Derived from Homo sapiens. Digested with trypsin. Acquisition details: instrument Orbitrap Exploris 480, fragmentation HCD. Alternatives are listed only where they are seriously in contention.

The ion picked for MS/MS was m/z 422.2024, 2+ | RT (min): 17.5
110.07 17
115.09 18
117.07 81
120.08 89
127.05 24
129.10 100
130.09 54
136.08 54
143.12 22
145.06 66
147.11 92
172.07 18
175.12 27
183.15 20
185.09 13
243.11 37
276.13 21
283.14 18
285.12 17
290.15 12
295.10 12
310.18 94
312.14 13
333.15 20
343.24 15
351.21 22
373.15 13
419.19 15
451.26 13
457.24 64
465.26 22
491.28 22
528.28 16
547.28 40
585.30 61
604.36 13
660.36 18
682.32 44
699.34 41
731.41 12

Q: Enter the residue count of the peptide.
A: Number of residues: 8.

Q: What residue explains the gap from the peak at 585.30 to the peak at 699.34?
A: The step is 114.04; asparagine (N) has residue mass 114.04 and matches it.

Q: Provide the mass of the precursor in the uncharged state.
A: 842.390 Da, found by subtracting 1.00728 from the m/z and multiplying the difference by 2.

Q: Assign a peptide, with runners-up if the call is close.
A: GSNGAFYK
P(correct): 0.99

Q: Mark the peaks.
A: a(2) (117.07), imm F (120.08), b(2)-H2O (127.05), y(1)-H2O (129.10), y(1)-NH3 (130.09), imm Y (136.08), b(2) (145.06), y(1) (147.11), internal NG (172.07), internal NGA (243.11), internal GAF (276.13), y(2) (310.18), y(3) (457.24), y(4) (528.28), y(5) (585.30), y(6)-NH3 (682.32), y(6) (699.34)

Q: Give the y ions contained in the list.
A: y1, y2, y3, y4, y5 and y6.

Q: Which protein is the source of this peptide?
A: RNA-binding protein FXR1 (FXR1, P51114), residues 10 to 17 (other genes whose proteins hold it: 2).

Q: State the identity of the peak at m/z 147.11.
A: The ion at m/z 147.11 is y(1), corresponding to the last residue (K), charge 1+.